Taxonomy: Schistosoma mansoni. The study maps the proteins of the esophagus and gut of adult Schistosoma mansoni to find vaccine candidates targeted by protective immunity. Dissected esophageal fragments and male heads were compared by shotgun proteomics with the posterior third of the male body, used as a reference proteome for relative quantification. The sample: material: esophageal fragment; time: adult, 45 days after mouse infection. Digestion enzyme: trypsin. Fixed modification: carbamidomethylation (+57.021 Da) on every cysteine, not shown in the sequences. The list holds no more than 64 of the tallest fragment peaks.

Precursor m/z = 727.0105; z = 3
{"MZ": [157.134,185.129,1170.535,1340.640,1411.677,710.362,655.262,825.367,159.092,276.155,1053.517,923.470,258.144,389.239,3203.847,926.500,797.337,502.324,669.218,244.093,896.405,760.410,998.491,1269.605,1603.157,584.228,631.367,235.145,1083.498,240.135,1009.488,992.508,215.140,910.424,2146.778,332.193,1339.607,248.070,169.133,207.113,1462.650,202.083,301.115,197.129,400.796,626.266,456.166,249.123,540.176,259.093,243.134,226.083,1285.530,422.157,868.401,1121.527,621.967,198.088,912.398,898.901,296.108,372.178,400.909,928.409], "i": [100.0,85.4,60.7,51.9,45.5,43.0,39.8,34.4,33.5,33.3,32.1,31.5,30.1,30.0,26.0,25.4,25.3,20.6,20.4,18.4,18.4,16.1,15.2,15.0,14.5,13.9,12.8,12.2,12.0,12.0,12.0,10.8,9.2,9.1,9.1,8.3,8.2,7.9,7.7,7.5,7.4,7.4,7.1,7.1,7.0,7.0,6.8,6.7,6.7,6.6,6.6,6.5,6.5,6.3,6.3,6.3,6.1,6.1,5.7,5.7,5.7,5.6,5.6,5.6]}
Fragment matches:
276.155 → y2 +EK
389.239 → y3 +I
502.324 → y4 +I
631.367 → y5 +E
760.410 → y6 +E
923.470 → y7 +Y
1083.498 → y8 +C
1170.535 → y9 +S
1269.605 → y10 +V
1340.640 → y11 +A
1411.677 → y12 +A
185.129 → b2 +IA
910.424 → b9
1009.488 → b10 +V
258.144 → y2-H2O
157.134 → a2
215.140 → int(EI-CO)
243.134 → int(EI)
248.070 → int(CS)
259.093 → int(EE)
372.178 → int(EEI)
422.157 → int(YEE)
456.166 → int(CSHA)
540.176 → int(SCYE)
Leading candidate: IAAQCSHAAVSCYEEIIEK - 0.99
Modifications: only the fixed ones
Monoisotopic mass: 2178.0085 Da
Error: +0.5 ppm
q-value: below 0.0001
Protein: peptidyl-tRNA hydrolase (G4VFP2)
Observed mass: 2178.010 Da
Order not shown by the fragments: I1-A2, A3-H7, E18-K19